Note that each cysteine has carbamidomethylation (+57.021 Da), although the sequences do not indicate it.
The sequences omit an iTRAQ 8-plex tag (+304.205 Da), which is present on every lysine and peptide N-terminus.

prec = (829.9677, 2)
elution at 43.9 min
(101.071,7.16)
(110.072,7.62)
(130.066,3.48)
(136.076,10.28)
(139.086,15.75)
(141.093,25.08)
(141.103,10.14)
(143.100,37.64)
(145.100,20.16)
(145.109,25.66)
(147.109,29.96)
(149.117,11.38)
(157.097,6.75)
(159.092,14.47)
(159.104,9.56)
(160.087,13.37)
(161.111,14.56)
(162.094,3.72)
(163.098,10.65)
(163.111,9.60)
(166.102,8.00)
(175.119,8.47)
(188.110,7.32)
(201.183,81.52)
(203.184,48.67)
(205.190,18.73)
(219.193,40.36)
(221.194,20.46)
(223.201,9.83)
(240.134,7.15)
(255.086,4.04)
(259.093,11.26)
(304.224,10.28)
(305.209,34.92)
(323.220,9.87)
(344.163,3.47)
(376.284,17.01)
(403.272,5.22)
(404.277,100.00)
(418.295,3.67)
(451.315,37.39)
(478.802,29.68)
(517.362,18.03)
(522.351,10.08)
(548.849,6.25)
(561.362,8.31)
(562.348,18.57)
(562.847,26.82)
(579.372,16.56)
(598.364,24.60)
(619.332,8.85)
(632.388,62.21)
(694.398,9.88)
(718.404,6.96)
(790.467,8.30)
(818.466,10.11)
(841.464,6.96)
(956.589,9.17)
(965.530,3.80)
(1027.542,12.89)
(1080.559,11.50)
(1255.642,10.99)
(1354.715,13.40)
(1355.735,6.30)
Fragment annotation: 101.071 imm. Q, 159.092 imm. W, 305.209 intact tag, 376.284 a1, 404.277 b1, 451.315 y1, 517.362 b2, 561.362 y2-H2O, 562.348 y2-NH3, 579.372 y2, 632.388 b3, 694.398 y3, 790.467 a4, 818.466 b4, 841.464 y4, 965.530 b5, 1027.542 y5, 1080.559 b6, 1255.642 y7
Possible sequences:
1. VLDWFDQK - 99%
Mods: only the fixed ones | Bond coverage: 7 of 7 | Protein match: Predicted alpha/beta hydrolase (MAE_08870, B0JQQ0) | Residues: 346-353

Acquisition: This one is from Microcystis aeruginosa. Cells ground in liquid nitrogen, TCA/acetone precipitation, SDT lysis, FASP trypsin digestion, 8-plex iTRAQ labelling, pooled, SCX fractionation into 15 fractions, C18 nanoLC-MS/MS (60 min) on Q Exactive, positive mode, top-10 HCD. The sample: strain: FACHB-905; material: cells; medium: BG-11 with varied phosphorus; time: 7 days; mixed conditions: phosphorus 5.4 mg/L (2 replicates), 0.054 mg/L (3 replicates), 0 mg/L (3 replicates); fraction: SCX fraction 7. The digest was prepared with trypsin. Instrument: Q Exactive HF, HCD.